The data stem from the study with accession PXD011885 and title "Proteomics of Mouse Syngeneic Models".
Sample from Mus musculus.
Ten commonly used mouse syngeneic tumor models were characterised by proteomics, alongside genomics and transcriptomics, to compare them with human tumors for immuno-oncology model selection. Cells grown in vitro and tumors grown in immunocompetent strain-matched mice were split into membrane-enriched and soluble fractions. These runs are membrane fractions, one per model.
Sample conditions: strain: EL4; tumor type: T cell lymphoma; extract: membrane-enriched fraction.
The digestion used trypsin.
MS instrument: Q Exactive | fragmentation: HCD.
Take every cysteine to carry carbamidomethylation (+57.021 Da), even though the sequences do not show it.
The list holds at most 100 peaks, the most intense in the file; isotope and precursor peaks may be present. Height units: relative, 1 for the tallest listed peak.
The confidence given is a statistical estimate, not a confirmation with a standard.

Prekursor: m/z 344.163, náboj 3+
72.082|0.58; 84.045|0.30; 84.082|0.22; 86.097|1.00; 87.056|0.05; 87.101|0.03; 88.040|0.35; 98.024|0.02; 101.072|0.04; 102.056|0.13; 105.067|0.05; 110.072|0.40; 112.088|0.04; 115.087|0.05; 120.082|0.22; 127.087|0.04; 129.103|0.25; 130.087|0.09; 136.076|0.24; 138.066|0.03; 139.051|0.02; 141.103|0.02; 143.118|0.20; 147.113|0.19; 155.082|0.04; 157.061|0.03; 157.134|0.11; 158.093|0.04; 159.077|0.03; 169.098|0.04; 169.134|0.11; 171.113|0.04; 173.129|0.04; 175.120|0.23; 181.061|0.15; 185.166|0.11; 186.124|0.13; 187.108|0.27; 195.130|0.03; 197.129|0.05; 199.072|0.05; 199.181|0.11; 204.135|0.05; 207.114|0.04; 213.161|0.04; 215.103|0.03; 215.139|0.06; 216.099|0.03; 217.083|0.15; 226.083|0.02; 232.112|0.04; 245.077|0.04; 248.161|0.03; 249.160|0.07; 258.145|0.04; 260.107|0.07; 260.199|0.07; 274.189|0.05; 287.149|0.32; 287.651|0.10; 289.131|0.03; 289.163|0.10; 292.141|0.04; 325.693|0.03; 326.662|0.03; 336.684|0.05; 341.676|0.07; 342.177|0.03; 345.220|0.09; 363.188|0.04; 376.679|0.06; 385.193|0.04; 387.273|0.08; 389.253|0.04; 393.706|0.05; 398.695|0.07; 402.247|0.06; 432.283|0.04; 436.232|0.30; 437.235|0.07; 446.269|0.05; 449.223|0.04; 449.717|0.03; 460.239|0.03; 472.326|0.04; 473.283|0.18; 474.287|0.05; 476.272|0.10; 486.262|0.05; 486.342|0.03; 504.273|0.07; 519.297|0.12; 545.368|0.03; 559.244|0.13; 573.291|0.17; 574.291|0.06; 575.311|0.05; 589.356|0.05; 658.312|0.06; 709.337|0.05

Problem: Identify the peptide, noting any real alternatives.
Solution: DENVHFNR - near certain

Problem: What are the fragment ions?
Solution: 72.082 imm. V, 110.072 imm. H, 88.040 a1+, 287.149 y4++, 84.045 imm. E-H2O, 436.232 y3+, 175.120 y1+, 120.082 imm. F, 573.291 y4+, 217.083 a2+, 102.056 imm. E, 289.163 y2+, 287.651 y4++ M+1, 437.235 y3+ M+1, 574.291 y4+ M+1, 336.684 y5++, 87.056 imm. N, 393.706 y6++, 245.077 b2+, 112.088 imm. R-NH3, 158.093 y1-NH3+, 385.193 y6-NH3++, 449.223 y7-H2O++, 449.717 y7-NH3++